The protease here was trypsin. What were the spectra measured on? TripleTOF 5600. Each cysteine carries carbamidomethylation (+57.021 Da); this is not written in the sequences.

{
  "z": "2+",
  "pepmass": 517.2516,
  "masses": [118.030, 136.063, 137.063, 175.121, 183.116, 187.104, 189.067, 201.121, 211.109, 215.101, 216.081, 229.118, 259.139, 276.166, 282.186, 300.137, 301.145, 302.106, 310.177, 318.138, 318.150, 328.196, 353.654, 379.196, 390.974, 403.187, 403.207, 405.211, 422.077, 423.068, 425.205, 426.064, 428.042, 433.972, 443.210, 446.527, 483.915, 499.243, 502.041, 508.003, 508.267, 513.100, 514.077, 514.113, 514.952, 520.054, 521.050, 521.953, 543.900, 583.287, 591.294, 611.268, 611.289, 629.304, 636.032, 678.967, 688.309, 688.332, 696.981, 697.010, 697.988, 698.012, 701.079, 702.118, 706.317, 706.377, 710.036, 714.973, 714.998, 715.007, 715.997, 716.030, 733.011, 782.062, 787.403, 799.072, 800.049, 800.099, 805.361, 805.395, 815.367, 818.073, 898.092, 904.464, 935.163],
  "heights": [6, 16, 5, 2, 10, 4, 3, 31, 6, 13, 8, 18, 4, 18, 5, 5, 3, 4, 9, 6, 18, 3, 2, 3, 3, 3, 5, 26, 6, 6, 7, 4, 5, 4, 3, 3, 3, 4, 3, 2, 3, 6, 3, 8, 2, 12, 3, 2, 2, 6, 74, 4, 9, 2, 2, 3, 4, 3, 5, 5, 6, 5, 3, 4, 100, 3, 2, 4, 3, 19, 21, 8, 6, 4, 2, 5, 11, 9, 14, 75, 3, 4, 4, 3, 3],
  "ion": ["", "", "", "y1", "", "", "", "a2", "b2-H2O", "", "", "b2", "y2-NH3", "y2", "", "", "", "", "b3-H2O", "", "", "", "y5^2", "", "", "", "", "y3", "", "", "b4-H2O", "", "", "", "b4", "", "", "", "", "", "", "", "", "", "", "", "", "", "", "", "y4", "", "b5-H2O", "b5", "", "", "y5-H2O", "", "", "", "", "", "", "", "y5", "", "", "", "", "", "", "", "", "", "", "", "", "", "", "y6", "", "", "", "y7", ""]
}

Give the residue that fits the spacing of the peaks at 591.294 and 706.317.
Subtraction gives 115.023, which matches the residue mass of aspartate (D) (115.027).

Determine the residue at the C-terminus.
Arginine, written R.

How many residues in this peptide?
The peptide has 8 residues.

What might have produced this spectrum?
EVVDWETR, probability 0.99